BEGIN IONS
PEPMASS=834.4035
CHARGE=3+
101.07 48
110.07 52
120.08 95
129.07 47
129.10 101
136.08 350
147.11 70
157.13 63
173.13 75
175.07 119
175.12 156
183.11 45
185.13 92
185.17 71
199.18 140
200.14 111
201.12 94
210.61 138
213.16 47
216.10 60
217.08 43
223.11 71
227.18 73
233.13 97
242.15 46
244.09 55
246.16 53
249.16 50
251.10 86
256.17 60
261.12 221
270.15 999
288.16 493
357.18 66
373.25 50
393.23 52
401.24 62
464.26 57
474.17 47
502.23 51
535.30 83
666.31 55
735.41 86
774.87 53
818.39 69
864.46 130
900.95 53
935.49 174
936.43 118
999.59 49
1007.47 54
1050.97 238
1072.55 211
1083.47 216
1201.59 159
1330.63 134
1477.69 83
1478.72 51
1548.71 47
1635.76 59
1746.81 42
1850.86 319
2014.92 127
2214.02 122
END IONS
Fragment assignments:
- 270.15: b3-H2O
- 288.16: b3
- 136.08: imm Y
- 1850.86: y17
- 1050.97: y19 2+
- 1072.55: y10
- 935.49: y9
- 1201.59: y11
- 175.12: y1
- 199.18: internal-II-CO
- 1330.63: y12
- 864.46: y8
- 2214.02: y20
- 175.07: b2
- 936.43: b9-NH3
- 120.08: imm F
- 201.12: internal-SI
- 185.13: internal-IA
- 251.10: internal-SY
- 735.41: y7
- 535.30: y5
- 1477.69: y13
- 173.13: internal-SI-CO
- 227.18: internal-II
- 223.11: internal-SY-CO
- 818.39: y15 2+
- 157.13: internal-IA-CO
- 401.24: b4
- 216.10: internal-SQ
- 256.17: internal-IAA
- 1635.76: y15
- 464.26: y4
- 1007.47: y18 2+
- 246.16: y2
- 774.87: y14 2+
- 110.07: imm H
- 393.23: y3
- 373.25: a4
- 101.07: imm Q
- 1548.71: y14
- 183.11: internal-SI-H2O
- 217.08: internal-ES
- 1746.81: y16-NH3
Interpretation: SSIISYSQSAFEEHAESIAAFAR
Reliability: secure
Lower-ranked matches: none
PTMs: none; Molecular formula: C110H165N29O38; Calculated mass: 2500.1870 Da; Intensity explained: 76%; Bond coverage: 19 of 22; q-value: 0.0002; Source protein: Histidinol dehydrogenase (hisD, O34651); Position in protein: 385-407; Protein's organism: Bacillus subtilis; Observed mass: 2500.189 Da

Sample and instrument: The sample was sourced from Bacillus subtilis subsp. subtilis str. 168. Digestion was done with trypsin. Mass spectrometer: Q Exactive.